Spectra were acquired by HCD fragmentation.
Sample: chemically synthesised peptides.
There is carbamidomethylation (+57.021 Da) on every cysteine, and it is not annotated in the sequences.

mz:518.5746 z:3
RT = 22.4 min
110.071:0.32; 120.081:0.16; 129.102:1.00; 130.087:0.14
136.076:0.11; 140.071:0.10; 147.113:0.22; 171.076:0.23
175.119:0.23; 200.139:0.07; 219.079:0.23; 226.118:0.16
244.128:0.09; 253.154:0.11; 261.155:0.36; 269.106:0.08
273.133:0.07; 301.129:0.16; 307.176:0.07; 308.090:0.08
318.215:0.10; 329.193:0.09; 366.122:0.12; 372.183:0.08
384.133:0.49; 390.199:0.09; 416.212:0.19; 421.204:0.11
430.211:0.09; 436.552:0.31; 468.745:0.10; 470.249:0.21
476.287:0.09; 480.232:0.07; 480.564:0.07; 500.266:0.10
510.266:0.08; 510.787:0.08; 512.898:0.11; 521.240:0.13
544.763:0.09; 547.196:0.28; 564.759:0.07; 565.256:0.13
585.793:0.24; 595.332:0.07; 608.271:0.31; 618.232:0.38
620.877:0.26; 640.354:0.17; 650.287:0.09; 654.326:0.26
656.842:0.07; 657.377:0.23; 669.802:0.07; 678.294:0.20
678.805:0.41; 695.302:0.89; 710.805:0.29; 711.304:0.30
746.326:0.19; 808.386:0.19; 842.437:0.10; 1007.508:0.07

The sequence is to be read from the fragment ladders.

The precursor sits at m/z 518.5746 with charge 3+, so the neutral mass is 1552.702 Da.

Reading the y ions from the C-terminus, with water plus a proton (19.018) as the start:
y1 147.113: +128.095 = K
y2 261.155: +114.042 = N
y3 390.199: +129.044 = E
y4 521.240: +131.041 = M
y5 608.271: +87.031 = S
y6 695.302: +87.031 = S
y7 808.386: +113.084 = L/I
y9 1007.508: +199.122 = a mass that would fit A + K
Spacing between the final y ion and MH+: 546.20 = an open gap

Take a proton (1.007) as the start and read the b series from the N-terminus:
b(n) 384.133: +383.126 = an open gap
b(n) 547.196: +163.063 = Y
b(n) 618.232: +71.036 = A
b(n) 746.326: +128.094 = K

What the steps support is <383.126>YAKLSSMENK; they leave the rest open. L stands for leucine or isoleucine, which have the same mass.

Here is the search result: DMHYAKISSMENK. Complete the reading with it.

DMH weighs 383.126, for the gap of 383.126.
Whole peptide: calculated 1552.701 Da, measured 1552.702.

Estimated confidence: 0.99
Assigned peaks: {"147.113": "y1", "261.155": "y2", "390.199": "y3", "521.240": "y4", "608.271": "y5", "695.302": "y6", "808.386": "y7", "468.745": "y8 2+", "1007.508": "y9", "585.793": "y10 2+", "654.326": "y11 2+", "436.552": "y11 3+", "480.232": "y12 3+", "384.133": "b3", "547.196": "b4", "618.232": "b5", "746.326": "b6", "430.211": "b7 2+", "129.102": "y1-H2O", "130.087": "y1-NH3", "244.128": "y2-NH3", "372.183": "y3-H2O", "366.122": "b3-H2O", "421.204": "b7-H2O 2+", "219.079": "a2", "512.898": "p-NH3 3+", "200.139": "int. AK", "269.106": "int. MH", "273.133": "int. HY-CO", "301.129": "int. HY", "476.287": "int. YAKI", "110.071": "H immonium", "136.076": "Y immonium", "480.564": "y12 3+ M+1"}